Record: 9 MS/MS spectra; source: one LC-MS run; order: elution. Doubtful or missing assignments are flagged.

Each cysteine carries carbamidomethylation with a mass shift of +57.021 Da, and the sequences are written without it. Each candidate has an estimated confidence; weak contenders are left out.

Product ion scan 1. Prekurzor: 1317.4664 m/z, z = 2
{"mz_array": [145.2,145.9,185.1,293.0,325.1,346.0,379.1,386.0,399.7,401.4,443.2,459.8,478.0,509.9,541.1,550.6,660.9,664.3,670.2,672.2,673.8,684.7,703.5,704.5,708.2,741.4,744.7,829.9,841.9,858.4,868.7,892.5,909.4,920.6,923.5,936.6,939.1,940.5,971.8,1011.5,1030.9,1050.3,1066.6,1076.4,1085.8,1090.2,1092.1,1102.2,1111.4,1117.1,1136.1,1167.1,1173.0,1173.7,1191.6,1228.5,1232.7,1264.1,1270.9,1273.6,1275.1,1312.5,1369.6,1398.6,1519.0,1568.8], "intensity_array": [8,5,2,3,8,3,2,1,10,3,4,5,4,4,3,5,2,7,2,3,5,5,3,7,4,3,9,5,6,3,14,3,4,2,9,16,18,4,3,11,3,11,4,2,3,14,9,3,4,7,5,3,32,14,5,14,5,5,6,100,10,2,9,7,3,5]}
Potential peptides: no reliable match
Neutral mass: 2632.918 Da

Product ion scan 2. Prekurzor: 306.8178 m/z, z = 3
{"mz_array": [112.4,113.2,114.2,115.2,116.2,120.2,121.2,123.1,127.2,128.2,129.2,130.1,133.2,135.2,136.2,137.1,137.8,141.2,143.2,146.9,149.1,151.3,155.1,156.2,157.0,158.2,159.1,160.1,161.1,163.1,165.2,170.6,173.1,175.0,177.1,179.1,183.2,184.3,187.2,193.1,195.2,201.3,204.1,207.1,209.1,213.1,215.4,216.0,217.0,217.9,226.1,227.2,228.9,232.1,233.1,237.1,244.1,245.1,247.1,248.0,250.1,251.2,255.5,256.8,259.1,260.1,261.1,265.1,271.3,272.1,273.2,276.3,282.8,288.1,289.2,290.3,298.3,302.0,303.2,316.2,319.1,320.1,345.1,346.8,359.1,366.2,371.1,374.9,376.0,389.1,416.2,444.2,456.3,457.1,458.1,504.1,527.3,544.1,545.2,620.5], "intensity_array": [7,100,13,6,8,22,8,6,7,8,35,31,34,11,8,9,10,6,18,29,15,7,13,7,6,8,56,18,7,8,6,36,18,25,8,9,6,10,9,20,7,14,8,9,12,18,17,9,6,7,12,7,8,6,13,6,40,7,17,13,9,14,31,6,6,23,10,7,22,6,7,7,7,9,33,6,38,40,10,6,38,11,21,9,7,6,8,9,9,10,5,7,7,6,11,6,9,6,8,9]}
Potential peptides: none found
Neutral mass: 917.432 Da

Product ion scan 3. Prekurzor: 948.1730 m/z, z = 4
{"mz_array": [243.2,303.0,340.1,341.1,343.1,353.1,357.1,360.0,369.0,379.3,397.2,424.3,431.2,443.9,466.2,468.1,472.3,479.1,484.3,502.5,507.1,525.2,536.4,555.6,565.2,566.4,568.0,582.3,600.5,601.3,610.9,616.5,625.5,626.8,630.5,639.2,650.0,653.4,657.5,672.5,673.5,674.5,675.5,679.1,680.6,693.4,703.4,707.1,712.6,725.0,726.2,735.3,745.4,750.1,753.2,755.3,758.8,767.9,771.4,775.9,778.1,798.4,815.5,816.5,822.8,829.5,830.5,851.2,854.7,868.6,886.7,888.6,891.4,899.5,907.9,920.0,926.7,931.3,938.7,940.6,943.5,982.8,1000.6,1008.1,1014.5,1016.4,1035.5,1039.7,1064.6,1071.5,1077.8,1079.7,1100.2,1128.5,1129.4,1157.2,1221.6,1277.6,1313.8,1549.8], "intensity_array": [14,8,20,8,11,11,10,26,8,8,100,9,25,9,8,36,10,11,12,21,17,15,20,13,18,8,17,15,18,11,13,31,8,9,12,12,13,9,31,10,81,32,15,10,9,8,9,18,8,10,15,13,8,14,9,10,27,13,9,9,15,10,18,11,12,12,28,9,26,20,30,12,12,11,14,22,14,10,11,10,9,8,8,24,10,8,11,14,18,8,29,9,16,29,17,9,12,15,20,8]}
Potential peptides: none found
Neutral mass: 3788.663 Da

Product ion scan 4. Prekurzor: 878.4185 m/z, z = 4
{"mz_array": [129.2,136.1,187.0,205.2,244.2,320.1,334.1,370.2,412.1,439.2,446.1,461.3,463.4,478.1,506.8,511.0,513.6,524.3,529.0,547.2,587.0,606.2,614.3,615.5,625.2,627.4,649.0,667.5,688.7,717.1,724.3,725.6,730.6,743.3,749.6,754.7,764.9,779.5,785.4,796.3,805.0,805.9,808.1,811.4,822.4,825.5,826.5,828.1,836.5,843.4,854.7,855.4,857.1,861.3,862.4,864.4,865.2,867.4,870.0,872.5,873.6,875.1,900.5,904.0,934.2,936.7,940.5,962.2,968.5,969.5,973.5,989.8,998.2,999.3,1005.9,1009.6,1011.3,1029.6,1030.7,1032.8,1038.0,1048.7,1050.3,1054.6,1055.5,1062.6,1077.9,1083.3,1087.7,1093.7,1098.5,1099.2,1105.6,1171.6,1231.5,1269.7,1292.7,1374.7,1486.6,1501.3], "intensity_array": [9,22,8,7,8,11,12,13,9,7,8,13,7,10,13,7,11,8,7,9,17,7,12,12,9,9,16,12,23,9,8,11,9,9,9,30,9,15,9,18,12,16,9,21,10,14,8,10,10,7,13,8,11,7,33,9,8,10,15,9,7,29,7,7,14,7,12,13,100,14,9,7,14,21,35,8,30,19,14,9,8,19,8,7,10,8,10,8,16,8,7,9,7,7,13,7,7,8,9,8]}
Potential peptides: no peptide assigned
Neutral mass: 3509.645 Da

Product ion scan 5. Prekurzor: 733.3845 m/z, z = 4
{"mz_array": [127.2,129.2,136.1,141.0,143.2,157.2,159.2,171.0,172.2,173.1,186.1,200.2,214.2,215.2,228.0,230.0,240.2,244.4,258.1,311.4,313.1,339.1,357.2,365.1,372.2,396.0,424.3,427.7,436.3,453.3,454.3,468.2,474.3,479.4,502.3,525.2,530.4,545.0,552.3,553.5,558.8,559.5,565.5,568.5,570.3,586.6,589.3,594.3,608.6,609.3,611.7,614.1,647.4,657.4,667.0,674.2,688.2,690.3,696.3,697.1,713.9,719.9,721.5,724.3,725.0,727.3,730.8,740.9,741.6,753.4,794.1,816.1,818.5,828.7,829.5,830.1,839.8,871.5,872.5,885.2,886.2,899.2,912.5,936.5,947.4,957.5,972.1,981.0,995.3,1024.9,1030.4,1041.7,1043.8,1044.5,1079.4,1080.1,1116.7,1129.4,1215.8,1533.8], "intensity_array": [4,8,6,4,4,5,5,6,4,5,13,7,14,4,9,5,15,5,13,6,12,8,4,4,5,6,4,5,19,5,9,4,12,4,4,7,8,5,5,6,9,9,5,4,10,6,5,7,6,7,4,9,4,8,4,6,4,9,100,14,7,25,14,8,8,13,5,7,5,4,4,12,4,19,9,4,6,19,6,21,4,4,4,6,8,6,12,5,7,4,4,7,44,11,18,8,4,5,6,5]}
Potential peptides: no peptide assigned
Neutral mass: 2929.509 Da

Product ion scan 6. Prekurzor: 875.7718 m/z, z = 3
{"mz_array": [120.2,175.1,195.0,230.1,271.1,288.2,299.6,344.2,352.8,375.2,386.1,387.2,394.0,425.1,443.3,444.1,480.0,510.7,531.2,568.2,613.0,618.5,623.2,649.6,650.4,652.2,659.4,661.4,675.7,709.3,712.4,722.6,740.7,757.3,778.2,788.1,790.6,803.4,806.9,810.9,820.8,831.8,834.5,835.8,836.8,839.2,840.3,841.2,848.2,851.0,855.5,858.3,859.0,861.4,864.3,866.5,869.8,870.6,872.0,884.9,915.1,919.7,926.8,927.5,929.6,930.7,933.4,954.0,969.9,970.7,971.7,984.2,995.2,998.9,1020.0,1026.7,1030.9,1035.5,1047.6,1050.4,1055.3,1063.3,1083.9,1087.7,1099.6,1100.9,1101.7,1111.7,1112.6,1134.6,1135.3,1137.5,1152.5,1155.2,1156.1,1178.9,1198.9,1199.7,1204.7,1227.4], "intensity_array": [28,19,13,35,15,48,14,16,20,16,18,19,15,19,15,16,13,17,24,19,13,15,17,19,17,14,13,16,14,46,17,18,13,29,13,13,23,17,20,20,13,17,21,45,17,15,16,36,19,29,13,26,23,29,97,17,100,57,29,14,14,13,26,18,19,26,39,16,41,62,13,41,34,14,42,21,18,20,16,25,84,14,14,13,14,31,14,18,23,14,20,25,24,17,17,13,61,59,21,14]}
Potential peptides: no confident match
Neutral mass: 2624.294 Da

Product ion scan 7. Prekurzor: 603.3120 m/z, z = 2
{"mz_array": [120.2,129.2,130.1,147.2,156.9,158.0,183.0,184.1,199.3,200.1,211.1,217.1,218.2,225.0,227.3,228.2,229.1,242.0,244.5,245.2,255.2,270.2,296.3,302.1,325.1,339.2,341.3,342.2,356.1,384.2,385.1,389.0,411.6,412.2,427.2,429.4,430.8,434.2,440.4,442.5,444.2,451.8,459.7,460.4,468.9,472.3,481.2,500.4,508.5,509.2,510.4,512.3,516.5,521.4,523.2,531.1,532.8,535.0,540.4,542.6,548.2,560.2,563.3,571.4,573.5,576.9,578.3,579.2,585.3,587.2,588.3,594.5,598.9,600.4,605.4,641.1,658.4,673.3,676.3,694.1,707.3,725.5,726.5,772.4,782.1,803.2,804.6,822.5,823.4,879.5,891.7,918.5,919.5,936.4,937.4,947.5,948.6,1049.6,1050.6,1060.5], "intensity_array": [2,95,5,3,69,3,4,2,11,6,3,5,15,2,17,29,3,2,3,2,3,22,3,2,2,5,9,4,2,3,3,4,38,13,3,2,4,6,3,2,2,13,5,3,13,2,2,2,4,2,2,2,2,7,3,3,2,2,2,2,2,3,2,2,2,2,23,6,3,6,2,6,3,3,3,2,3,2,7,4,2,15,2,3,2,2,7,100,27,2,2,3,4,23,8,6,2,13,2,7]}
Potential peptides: no reliable match
Neutral mass: 1204.609 Da

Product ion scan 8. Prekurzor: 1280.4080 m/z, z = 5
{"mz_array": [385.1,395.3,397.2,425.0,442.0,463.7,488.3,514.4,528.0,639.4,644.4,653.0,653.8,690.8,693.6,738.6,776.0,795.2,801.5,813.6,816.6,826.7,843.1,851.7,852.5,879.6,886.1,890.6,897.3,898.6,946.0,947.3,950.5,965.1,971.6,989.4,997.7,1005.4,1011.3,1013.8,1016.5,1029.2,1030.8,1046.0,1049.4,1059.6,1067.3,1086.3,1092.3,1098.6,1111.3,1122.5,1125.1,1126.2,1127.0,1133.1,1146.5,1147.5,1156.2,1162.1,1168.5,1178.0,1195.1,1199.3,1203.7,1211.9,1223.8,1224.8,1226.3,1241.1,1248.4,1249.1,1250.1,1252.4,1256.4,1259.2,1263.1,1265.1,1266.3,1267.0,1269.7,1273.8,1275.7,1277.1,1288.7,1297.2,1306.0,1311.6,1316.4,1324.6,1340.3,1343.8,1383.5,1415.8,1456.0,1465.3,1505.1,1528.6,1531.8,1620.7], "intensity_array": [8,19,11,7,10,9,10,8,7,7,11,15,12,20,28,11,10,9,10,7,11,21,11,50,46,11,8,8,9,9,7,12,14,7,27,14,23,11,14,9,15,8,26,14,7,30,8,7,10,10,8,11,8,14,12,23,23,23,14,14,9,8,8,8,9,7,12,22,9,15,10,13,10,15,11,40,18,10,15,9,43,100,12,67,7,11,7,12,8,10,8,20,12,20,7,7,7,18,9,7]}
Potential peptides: no reliable match
Neutral mass: 6397.004 Da

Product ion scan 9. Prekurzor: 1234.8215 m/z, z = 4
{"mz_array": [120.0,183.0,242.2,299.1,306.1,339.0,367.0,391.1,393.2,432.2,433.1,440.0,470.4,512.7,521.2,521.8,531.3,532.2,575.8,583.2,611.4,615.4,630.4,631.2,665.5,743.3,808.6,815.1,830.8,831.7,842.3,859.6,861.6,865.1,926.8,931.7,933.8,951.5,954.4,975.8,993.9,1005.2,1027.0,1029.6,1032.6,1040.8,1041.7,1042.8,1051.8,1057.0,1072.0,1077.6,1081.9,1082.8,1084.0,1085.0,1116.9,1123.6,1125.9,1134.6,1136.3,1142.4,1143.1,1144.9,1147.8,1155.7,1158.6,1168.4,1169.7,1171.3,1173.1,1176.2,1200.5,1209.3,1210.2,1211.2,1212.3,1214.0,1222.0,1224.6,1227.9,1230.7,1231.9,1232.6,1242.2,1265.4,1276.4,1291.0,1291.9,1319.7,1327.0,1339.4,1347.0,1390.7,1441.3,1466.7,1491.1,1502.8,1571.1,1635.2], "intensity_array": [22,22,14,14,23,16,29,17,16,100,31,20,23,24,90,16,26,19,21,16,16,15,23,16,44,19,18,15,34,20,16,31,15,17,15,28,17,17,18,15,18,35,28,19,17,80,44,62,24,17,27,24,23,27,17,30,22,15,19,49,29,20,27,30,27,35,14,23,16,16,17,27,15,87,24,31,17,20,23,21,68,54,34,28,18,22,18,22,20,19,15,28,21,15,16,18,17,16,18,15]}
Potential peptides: no peptide assigned
Neutral mass: 4935.257 Da

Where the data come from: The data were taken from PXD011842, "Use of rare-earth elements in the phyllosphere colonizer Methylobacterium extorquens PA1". The specimen is from Methylorubrum extorquens PA1. Sample details: strain: PA1; material: bacterial cells; setting: in planta (Arabidopsis thaliana phyllosphere). The peptides result from digestion with trypsin. The mass spectrometer used was Orbitrap Fusion, with HCD as the fragmentation method. Fragment masses are of low resolution, good to about 0.5 m/z.